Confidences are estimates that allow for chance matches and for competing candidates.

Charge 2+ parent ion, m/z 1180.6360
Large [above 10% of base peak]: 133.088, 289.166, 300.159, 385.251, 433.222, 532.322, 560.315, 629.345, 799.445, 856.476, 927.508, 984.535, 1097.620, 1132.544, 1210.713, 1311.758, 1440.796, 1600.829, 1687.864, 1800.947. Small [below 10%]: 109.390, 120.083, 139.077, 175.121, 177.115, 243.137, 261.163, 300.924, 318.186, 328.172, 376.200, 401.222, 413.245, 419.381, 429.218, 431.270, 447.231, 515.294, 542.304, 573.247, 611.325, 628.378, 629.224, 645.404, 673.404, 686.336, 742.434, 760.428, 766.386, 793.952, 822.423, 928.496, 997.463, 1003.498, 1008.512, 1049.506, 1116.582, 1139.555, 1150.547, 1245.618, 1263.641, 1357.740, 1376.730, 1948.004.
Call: LEGLFLSC[+57.0215]ETIIGAGGLPVGSGGR
Confidence: tentative
Other contenders: LEGLFLSC[+57.0215]ETILGAGGLPVGSGGR (tentative)
The I/L forms fit the peaks equally well.
Observed mass: 2359.257 Da
Assigned peaks for the leading candidate: 120.08 [Imm-F], 175.12 [y1], 243.14 [b2], 261.16 [int. LF], 289.17 [y3], 300.16 [b3], 318.19 [int. GLF], 376.20 [y4], 385.25 [a4], 413.25 [b4], 431.27 [int. GLFL], 433.22 [y5], 447.23 [int. EGLF], 532.32 [a5], 542.30 [b5-H2O], 560.32 [b5], 611.33 [y7-H2O], 629.35 [y7], 645.40 [a6], 673.40 [b6], 742.43 [y8], 760.43 [b7], 799.45 [y9], 856.48 [y10], 927.51 [y11], 984.54 [y12], 1049.51 [b9], 1097.62 [y13], 1132.54 [b10-H2O], 1150.55 [b10], 1210.71 [y14], 1245.62 [b11-H2O], 1263.64 [b11], 1311.76 [y15], 1376.73 [b12], 1440.80 [y16], 1600.83 [y17], 1687.86 [y18], 1800.95 [y19], 1948.00 [y20]

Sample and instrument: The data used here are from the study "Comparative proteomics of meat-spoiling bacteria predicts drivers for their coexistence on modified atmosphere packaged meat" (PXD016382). Sample conditions: material: bacterial cells; medium: meat simulation medium; time: exponential growth phase. The digesting enzyme was trypsin. Fragmentation: HCD; instrument: Q Exactive HF-X.